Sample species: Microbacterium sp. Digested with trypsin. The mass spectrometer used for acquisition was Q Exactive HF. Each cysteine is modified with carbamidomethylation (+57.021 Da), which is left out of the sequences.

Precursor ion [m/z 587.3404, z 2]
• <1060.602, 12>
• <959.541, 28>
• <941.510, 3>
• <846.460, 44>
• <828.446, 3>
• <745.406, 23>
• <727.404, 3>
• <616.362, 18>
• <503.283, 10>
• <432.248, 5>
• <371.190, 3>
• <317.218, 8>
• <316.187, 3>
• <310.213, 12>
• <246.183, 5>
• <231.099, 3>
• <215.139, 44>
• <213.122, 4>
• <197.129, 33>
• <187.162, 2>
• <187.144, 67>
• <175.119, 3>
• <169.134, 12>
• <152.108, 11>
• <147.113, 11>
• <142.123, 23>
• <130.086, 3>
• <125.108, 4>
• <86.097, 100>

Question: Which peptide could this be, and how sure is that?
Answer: LTLTELADAVK (almost certain, 99%)

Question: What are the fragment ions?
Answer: imm. L/I = 86.097, a2+ = 187.144, y8+ = 846.460, b2+ = 215.139, b2-H2O+ = 197.129, y9+ = 959.541, y7+ = 745.406, y6+ = 616.362, b3-H2O+ = 310.213, y10+ = 1060.602, y1+ = 147.113, y5+ = 503.283, y3+ = 317.218, y2+ = 246.183, y4+ = 432.248, y1-NH3+ = 130.086, y7-H2O+ = 727.404, internal TE = 231.099, internal TLT = 316.187, y8-H2O+ = 828.446

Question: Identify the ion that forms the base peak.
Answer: That peak, m/z 86.097, is imm. L/I: the immonium ion of leucine or isoleucine.

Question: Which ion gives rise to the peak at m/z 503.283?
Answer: For m/z 503.283, the assignment is y5+: the last 5 residues (ADAVK), charge 1+.

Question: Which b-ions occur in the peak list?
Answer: b2.

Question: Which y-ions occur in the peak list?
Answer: y1, y2, y3, y4, y5, y6, y7, y8, y9 and y10.